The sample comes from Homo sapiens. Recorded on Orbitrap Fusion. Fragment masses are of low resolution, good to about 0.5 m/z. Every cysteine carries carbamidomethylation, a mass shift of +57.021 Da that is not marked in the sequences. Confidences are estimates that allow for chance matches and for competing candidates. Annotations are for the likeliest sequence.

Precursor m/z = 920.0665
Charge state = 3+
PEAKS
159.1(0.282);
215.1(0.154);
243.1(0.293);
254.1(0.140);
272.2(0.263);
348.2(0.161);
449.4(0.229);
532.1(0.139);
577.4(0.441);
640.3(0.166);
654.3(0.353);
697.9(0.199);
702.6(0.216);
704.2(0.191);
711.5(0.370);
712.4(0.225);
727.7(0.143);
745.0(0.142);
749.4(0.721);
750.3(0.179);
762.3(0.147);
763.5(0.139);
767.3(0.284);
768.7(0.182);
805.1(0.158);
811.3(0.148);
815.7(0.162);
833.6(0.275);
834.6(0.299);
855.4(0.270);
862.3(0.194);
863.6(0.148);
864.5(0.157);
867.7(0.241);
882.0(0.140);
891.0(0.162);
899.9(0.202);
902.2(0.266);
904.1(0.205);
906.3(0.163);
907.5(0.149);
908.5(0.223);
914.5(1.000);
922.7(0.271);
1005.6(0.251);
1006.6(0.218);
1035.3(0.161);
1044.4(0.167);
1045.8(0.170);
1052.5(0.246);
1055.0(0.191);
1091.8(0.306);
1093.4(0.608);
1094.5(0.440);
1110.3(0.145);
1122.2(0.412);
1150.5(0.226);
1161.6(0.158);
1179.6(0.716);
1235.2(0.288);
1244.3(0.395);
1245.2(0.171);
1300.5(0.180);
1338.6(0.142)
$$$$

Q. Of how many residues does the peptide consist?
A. The peptide is 26 residues long.

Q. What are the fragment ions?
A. y3 +GK(+8.01)K(+8.01) at 348.2, y4 +T at 449.4, y6 +GA at 577.4, y8 +GD at 749.4, y9 +D at 864.5, y12 +GDG at 1093.4, y18 2+ at 906.3, y21 2+ +K(+8.01)ER(+10.01) at 1122.2, y22 2+ +D at 1179.6, y23 2+ +E at 1244.3, y24 2+ +L at 1300.5, y24 3+ at 867.7, b2 +SA at 159.1, b3 +L at 272.2, b12 2+ at 711.5, b14 2+ +ED at 833.6, b18 2+ at 1005.6, b20 2+ +GD at 1091.8, b3-H2O at 254.1, b11 2+ or y19-H2O 3+ at 654.3, y8 isotope at 750.3, y12 isotope at 1094.5

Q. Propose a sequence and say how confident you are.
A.
* SALEDK(+8.01)ER(+10.01)DEDDEDGDGDGDGATGK(+8.01)K(+8.01) (99%)

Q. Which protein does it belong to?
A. Methionine aminopeptidase 2 (METAP2, P50579), residues 74 to 99.

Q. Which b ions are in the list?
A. b2, b3, b12, b14, b18 and b20.

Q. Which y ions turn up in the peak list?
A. y3, y4, y6, y8, y9, y12, y18, y21, y22, y23 and y24.

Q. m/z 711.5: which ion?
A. Ion b12 2+ is the peak at m/z 711.5: the first 12 residues (SALEDKERDEDD), charge 2+.